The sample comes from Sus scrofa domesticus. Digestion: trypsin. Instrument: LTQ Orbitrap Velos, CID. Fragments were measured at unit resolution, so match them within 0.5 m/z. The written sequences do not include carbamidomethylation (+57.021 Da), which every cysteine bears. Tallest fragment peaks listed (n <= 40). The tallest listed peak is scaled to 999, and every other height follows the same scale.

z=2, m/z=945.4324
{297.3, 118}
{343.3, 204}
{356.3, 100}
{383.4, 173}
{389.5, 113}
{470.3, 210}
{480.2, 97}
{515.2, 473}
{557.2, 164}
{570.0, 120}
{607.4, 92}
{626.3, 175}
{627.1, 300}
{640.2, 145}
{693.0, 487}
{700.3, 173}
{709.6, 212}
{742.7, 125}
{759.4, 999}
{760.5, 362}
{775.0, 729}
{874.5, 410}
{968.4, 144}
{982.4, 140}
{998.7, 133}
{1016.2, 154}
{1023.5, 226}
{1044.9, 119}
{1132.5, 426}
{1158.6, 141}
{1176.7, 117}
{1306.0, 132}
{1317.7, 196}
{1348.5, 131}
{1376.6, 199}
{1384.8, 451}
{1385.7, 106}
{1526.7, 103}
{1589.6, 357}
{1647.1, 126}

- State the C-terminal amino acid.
  Arginine, R.

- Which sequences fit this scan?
  DQVYPENGLDPFPGEGR
Match confidence: near certain, 99%

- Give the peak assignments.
  b3 at 343.3, y5 at 515.2, y13(2+) at 693.0, y7 at 759.4, y7 iso1 at 760.5, y8 at 874.5, b9-H2O at 998.7, y11 at 1158.6, y13 at 1384.8, y13 iso1 at 1385.7

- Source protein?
  UBX domain-containing protein 11 (A0A4X1VPI8), residues 284 to 300; number of other genes with the same peptide: 3.

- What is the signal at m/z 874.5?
  The peak at m/z 874.5 is the ion y8, which here means the last 8 residues (DPFPGEGR), charge 1+.